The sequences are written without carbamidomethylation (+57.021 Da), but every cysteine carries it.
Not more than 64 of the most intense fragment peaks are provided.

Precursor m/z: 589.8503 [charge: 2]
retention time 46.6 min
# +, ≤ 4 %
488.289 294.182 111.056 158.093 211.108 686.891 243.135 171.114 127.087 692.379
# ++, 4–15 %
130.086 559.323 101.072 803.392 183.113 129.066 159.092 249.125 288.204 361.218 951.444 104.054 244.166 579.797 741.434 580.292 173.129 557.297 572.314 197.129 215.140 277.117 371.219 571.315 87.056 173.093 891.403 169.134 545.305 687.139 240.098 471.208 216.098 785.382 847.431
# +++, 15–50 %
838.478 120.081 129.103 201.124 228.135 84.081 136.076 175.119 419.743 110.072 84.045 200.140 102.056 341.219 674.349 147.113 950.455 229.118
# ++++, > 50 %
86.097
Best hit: NLIPPVAGGNVK
Assignment confidence: good
Molecular formula: C53H91N15O15
Share of listed intensity explained: 44%
Bonds covered: 5 of 11
Precursor neutral mass: 1177.686 Da
Ion assignments: 84.081 is imm(K-NH3), 86.097 is imm(L/I), 87.056 is a1, 129.103 is y1-H2O, 130.086 is y1-NH3, 147.113 is y1, 200.140 is a2, 211.108 is b2-NH3, 228.135 is b2, 294.182 is internal PPV, 341.219 is b3, 371.219 is y8^2+, 419.743 is y9^2+, 545.305 is y6, 741.434 is y8, 838.478 is y9

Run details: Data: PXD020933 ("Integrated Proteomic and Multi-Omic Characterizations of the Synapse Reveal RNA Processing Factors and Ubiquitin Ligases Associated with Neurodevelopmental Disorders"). Species listed for the study: Homo sapiens and Mus musculus. The proteins underwent trypsin digestion. Mass spectrometer: Q Exactive. Fragmentation method: HCD.